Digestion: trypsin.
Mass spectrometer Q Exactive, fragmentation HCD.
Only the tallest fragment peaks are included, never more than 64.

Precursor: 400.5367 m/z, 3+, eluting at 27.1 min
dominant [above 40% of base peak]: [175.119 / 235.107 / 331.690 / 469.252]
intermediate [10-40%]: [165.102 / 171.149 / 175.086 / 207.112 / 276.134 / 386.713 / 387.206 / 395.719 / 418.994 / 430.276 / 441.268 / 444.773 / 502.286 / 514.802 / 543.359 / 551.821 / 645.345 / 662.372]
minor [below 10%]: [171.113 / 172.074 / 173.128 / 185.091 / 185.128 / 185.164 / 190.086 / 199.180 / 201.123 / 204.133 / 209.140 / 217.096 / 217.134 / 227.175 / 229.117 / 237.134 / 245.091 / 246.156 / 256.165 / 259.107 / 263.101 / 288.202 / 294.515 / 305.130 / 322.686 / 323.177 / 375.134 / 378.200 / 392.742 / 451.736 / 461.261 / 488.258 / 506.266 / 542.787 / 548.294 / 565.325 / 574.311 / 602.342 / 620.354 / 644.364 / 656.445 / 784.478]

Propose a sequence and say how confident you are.
DFFQPSFRR [0.99]

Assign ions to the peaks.
175.119 y1, 565.325 y4, 662.372 y5, 331.690 y5++, 395.719 y6++, 469.252 y7++, 542.787 y8++, 263.101 b2, 461.261 y3-NH3, 548.294 y4-NH3, 644.364 y5-H2O, 645.345 y5-NH3, 322.686 y5-H2O++, 323.177 y5-NH3++, 386.713 y6-H2O++, 387.206 y6-NH3++, 245.091 b2-H2O, 235.107 a2, 185.091 int(PS), 276.134 int(FQ), 488.258 int(PSFR)